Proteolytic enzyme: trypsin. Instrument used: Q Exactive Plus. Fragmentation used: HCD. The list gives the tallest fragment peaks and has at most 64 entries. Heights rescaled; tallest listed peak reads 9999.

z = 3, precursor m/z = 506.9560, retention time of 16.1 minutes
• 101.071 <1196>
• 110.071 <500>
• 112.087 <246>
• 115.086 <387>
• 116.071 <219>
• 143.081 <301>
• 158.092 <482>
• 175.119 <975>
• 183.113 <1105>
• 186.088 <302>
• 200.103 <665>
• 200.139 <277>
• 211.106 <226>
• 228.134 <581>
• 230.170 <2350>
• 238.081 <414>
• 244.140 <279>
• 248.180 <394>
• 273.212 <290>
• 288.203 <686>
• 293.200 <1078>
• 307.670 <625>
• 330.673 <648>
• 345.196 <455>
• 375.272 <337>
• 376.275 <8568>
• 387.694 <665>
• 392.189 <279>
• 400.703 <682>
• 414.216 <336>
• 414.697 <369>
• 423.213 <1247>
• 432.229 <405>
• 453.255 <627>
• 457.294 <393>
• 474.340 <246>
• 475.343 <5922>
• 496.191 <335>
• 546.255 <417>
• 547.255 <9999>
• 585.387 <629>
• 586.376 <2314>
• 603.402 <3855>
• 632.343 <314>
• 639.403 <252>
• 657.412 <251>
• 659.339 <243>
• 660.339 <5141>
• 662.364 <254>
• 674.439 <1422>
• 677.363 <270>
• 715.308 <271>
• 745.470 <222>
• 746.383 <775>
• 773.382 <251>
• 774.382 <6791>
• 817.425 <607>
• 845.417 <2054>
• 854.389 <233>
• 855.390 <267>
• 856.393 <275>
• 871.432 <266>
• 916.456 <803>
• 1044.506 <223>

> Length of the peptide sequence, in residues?
10 residues long.

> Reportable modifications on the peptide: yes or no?
Yes - a TMT 6/10/11-plex tag on the N-terminus and a TMT 6/10/11-plex tag on K10.

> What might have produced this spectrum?
[+229.1629]-DSDLNAAQVK[+229.1629]
Est. probability: 0.99

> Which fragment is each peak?
imm(Q) at 101.071, int(AA-CO) at 115.086, int(AA) at 143.081, int(NA-CO) at 158.092, int(NA) at 186.088, int(AQ) at 200.103, int(LN-CO) at 200.139, int(LN) at 228.134, intact tag at 230.170, b(1) at 345.196, y(1) at 376.275, b(2)-H2O at 414.216, b(2) at 432.229, y(2) at 475.343, b(3) at 547.255, y(3)-H2O at 585.387, y(3)-NH3 at 586.376, y(3) at 603.402, a(4) at 632.343, y(4)-NH3 at 657.412, b(4) at 660.339, y(4) at 674.439, y(5) at 745.470, a(5) at 746.383, b(5) at 774.382, a(6) at 817.425, b(6) at 845.417, b(7) at 916.456, b(8) at 1044.506

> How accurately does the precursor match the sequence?
Theoretical m/z 506.9558; mass error +0.4 ppm.